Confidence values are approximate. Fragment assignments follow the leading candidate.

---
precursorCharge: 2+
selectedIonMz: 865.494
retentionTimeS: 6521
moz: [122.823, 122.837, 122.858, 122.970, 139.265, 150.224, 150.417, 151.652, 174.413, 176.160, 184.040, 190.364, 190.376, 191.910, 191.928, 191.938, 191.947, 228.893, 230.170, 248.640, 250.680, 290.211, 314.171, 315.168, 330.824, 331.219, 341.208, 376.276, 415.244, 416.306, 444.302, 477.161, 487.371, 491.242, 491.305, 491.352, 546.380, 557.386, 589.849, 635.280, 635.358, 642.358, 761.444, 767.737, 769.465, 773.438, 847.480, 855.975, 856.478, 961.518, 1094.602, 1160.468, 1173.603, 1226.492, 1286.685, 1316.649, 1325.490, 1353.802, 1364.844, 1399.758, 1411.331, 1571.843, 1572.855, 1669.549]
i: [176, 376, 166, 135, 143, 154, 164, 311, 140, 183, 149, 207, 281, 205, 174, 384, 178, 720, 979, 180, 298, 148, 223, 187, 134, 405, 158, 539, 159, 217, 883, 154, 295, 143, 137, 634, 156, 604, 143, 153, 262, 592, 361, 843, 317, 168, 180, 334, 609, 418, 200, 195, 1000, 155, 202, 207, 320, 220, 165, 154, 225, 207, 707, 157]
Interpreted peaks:
m/z 376.276: y1 +K[TMT6plex]
m/z 773.438: y4 +YYA
m/z 961.518: y6 +TS
m/z 1173.603: y8 +PD
m/z 1286.685: y9 +L
m/z 1399.758: y10 +I
m/z 331.219: b1 +[TMT6plex]-T
m/z 444.302: b2 +I
m/z 557.386: b3 +L
m/z 769.465: b5 +PD
m/z 416.306: a2
m/z 856.478: precursor-H2O++
m/z 230.170: intact tag
Plausible peptides:
- [TMT6plex]-TILPDTSYYAK[TMT6plex]	high
Mods: a TMT 6/10/11-plex tag on the N-terminus and a TMT 6/10/11-plex tag on K11
Formula: C75[13C]8H130N14[15N]2O23
Monoisotopic mass: 1728.9704 Da
Stretches of unproven order: P4-D5, T6-S7, Y8-A10

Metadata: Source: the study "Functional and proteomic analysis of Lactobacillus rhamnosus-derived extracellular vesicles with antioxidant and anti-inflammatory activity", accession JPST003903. Sample origin: Lacticaseibacillus rhamnosus. Sample conditions: strain: BS-Pro-8 (KCTC 15876BP); material: bacterial vesicles (extracellular vesicles and cell-derived vesicles, pooled); method: TMT 6-plex, nano-LC C18, Orbitrap Exploris 480; tmt channels: extracellular vesicles and cell-derived vesicles. The sample was digested using trypsin. The fragments were produced by HCD.